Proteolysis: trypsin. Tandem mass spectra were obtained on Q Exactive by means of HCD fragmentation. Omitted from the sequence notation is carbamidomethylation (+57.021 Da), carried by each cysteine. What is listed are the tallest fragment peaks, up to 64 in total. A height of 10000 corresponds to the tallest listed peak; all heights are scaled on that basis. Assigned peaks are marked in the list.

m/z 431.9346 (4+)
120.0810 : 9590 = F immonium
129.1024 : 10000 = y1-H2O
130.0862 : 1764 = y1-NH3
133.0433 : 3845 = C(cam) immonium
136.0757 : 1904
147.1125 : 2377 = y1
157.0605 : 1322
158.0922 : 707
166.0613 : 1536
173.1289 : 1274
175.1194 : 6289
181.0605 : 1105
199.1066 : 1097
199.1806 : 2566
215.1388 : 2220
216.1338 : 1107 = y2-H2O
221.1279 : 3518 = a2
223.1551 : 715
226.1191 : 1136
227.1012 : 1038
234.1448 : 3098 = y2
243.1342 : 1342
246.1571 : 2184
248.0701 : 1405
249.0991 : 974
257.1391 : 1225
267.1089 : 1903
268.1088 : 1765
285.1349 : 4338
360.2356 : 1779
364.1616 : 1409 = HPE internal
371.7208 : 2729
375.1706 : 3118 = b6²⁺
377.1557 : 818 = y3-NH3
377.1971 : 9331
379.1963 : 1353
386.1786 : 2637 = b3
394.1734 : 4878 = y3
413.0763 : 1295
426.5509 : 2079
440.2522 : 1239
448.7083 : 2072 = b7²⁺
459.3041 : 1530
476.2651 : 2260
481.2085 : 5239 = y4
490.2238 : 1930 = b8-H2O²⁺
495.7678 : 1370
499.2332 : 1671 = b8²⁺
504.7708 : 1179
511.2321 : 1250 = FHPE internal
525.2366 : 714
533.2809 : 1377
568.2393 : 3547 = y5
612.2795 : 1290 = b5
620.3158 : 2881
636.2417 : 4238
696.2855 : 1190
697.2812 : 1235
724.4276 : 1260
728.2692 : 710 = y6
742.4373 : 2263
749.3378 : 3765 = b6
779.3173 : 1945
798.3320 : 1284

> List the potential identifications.
TFHPEHFTCSSCSK [firm]

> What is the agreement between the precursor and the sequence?
Computed m/z 431.9343, giving +0.6 ppm error.

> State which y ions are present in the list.
y1, y2, y3, y4, y5 and y6.